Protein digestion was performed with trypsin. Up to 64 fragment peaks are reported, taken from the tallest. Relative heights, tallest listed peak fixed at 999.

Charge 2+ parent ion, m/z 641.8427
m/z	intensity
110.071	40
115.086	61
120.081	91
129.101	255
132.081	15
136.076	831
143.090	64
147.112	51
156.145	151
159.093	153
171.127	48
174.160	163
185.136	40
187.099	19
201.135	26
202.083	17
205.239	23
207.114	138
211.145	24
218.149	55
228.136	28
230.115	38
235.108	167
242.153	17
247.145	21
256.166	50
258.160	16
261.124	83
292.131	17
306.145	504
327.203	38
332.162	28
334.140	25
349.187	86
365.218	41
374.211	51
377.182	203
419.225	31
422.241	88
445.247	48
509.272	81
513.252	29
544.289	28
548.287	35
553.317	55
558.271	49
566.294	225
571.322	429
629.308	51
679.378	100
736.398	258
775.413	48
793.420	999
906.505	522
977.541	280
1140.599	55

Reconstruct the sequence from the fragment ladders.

The uncharged mass of the precursor at m/z 641.8427 (2+) is 1281.671 Da.

y-ion ladder, read starting at the C-terminus, from H2O plus a proton (19.018):
y1 147.112: +128.094 = K
y2 218.149: +71.037 = A
y3 365.218: +147.069 = F
y4 422.241: +57.023 = G
y5 509.272: +87.031 = S
y6 566.294: +57.022 = G
y7 679.378: +113.084 = L/I
y8 736.398: +57.020 = G
y9 793.420: +57.022 = G
y10 906.505: +113.085 = L/I
y11 977.541: +71.036 = A
y12 1140.599: +163.058 = Y
Last y ion to MH+: 142.08 = possibly A + A

b ladder as read from the N-terminus, with a proton (1.007) as the base:
b ion 306.145: +305.138 = a stretch of undetermined residues
b ion 377.182: +71.037 = A

So far the sequence reads [142.08 Da]YALGGLGSGFAK, with masses in place of the unread parts. L stands for leucine or isoleucine, which have the same mass.

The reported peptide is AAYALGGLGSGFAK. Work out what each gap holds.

The gap of 142.08 is AA, calculated 142.074.
The whole peptide comes to 1281.672 Da, against 1281.671 measured.

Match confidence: 0.99
Peak annotations: 115.086 [a2+], 120.081 [imm. F], 129.101 [y1-H2O+], 136.076 [imm. Y], 147.112 [y1+], 202.083 [GSG internal], 207.114 [AY-CO internal], 218.149 [y2+], 228.136 [LGG internal], 235.108 [AY internal], 292.131 [SGF internal], 306.145 [b3+], 349.187 [a4+], 365.218 [y3+], 377.182 [b4+], 419.225 [AYAL internal], 422.241 [y4+], 445.247 [y10-NH3++], 509.272 [y5+], 548.287 [y6-H2O+], 566.294 [y6+], 679.378 [y7+], 736.398 [y8+], 775.413 [y9-H2O+], 793.420 [y9+], 906.505 [y10+], 977.541 [y11+], 1140.599 [y12+]